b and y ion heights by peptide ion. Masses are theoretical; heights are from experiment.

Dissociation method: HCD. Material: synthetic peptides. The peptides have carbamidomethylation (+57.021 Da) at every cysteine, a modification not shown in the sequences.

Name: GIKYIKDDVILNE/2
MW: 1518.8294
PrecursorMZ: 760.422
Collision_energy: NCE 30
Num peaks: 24
148.0604 12 y1
171.1128 9 b2
262.1034 100 y2
299.2078 8 b3
375.1874 31 y3
462.2711 34 b4
467.2556 9 b8++
488.2715 11 y4
516.7899 9 b9++
573.3319 22 b10++
575.3552 43 b5
629.8739 10 b11++
675.3692 5 y11++
686.8954 7 b12++
702.3668 3 y6
703.4501 4 b6
818.4771 7 b7
933.5040 11 b8
945.4888 8 y8
1032.5724 37 b9
1058.5729 8 y9
1145.6565 65 b10
1221.6361 7 y10
1258.7406 32 b11

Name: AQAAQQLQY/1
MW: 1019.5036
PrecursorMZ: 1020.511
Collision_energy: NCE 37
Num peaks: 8
182.0812 1 y1
200.1030 100 b2
271.1401 100 b3
342.1772 24 b4
470.2358 11 b5
551.2824 1 y4
598.2944 5 b6
711.3784 1 b7

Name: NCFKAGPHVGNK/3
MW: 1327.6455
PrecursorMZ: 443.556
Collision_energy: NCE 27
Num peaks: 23
147.1128 12 y1
261.1557 3 y2
275.0808 37 b2
277.6559 4 y5++
318.1772 20 y3
326.1823 11 y6++
354.6930 28 y7++
390.2116 65 y8++
417.2456 25 y4
422.1493 9 b3
454.2591 33 y9++
456.7109 8 b8++
506.2451 3 b9++
527.7933 100 y10++
534.7558 7 b10++
554.3045 10 y5
591.7773 14 b11++
607.8086 62 y11++
651.3573 7 y6
678.3028 4 b6
708.3787 14 y7
779.4158 33 y8
907.5108 3 y9

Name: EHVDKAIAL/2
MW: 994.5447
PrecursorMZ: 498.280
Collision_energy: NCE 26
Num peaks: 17
132.1019 40 y1
203.1390 100 y2
267.1088 85 b2
316.2231 5 y3
340.6718 2 b6++
366.1772 25 b3
397.2138 22 b7++
432.7323 49 b8++
433.7584 60 y8++
481.2041 7 b4
515.3552 8 y5
609.2991 9 b5
630.3821 48 y6
680.3362 32 b6
729.4505 92 y7
793.4203 51 b7
864.4574 21 b8

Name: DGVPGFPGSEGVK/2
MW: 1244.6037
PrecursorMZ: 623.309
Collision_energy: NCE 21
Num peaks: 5
272.1241 9 b3
487.7507 100 y10++
573.2667 2 b6
673.3515 4 y7
974.4942 15 y10